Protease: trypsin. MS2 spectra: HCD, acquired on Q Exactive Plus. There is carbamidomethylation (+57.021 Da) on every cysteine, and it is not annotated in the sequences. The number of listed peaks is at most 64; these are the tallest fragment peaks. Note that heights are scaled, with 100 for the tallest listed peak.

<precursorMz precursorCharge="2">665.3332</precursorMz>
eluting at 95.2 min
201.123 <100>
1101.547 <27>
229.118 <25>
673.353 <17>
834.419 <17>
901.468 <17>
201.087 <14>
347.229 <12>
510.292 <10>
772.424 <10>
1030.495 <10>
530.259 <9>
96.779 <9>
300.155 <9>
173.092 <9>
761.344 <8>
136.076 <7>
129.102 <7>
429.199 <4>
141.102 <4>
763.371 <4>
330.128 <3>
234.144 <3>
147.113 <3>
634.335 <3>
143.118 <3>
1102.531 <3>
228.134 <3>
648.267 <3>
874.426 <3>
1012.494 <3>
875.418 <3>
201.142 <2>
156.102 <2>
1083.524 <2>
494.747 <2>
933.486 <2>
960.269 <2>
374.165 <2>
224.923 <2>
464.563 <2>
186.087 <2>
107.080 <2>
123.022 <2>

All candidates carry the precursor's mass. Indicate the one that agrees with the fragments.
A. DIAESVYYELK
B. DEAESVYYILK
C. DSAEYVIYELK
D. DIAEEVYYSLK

Final answer: D, DIAEEVYYSLK. Ion types: b and y; matched: 7 for A, 1 for B, 1 for C and 10 for D.

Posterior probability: 0.99
Fragment matches: 129.10 y1-H2O; 136.08 Y immonium; 147.11 y1; 173.09 AE-CO internal; 201.09 AE internal; 201.12 a2; 229.12 b2; 300.16 b3; 330.13 AEE internal; 347.23 y3; 429.20 b4; 510.29 y4; 673.35 y5; 772.42 y6; 901.47 y7; 1012.49 y8-H2O; 1101.55 y9